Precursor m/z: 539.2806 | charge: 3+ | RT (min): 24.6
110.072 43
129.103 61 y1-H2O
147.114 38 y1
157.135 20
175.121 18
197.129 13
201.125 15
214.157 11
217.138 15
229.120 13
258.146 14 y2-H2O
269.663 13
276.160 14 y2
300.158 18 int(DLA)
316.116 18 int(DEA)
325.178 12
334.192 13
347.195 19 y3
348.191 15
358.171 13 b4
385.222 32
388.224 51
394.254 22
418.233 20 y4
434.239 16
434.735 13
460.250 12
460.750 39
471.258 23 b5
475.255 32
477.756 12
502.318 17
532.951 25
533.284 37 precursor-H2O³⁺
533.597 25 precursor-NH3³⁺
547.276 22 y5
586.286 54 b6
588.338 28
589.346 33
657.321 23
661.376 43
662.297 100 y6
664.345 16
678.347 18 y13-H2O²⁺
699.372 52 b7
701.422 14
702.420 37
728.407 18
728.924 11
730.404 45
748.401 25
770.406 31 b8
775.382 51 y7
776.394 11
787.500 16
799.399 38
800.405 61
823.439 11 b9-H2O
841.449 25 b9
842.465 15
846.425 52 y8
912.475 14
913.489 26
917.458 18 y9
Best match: GGKDIDLAALDEAAEK, 0.99
Modified residues: none | Chemical formula: C68H114N18O27 | Monoisotopic mass: 1614.8101 Da | Precursor error: +6.1 ppm | Share of listed intensity explained: 44% | Bond coverage: 12 of 15 | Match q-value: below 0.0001
Probably mixed in: RIDPTTDLLISPGSK [z=3] - b3 385.222, y4 388.224, y5 475.255, y6 588.338, y7 701.422, b7 799.399

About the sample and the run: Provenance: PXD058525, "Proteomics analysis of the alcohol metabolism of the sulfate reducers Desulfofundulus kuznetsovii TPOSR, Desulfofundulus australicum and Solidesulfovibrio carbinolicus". Experimental condition: material: cells; genotype: wild type; treatment: electron donor: ethanol; dose: 20 mM; medium: sulfate basal medium with cobalt and vitamin B12; time: mid-exponential phase. Digestion: trypsin. Instrument and fragmentation method: Orbitrap Exploris 480, HCD.